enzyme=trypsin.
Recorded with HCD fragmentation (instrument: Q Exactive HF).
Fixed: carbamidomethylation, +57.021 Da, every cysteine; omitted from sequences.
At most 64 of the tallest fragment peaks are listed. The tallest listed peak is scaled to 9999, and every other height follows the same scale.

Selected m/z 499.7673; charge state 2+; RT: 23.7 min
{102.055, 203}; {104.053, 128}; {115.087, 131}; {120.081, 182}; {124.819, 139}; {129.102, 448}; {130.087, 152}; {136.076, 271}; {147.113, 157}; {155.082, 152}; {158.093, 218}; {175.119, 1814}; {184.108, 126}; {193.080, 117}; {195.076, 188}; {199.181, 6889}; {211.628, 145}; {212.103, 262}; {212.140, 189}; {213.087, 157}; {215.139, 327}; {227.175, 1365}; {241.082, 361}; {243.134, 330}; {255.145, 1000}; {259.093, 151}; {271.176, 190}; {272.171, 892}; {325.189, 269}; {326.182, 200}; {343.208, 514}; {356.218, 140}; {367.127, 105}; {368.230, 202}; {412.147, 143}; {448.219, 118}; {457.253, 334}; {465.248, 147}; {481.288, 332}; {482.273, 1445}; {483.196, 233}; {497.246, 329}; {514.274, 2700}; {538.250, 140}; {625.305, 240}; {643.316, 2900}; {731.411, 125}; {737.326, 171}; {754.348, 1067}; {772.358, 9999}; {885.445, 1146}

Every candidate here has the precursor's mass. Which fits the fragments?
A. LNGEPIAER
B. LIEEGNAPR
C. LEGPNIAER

B, namely LIEEGNAPR. Count the b and y ions that match: 2 for A, 10 for B and 3 for C.

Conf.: 99%
Labelled peaks:
- 102.055: imm E
- 158.093: y1-NH3
- 175.119: y1
- 199.181: a2
- 215.139: int IE-CO
- 227.175: b2
- 241.082: int EE-H2O
- 243.134: int IE
- 255.145: y2-NH3
- 259.093: int EE
- 272.171: y2
- 326.182: y3-NH3
- 343.208: y3
- 356.218: b3
- 457.253: y4
- 497.246: y5-NH3
- 514.274: y5
- 625.305: y6-H2O
- 643.316: y6
- 754.348: y7-H2O
- 772.358: y7
- 885.445: y8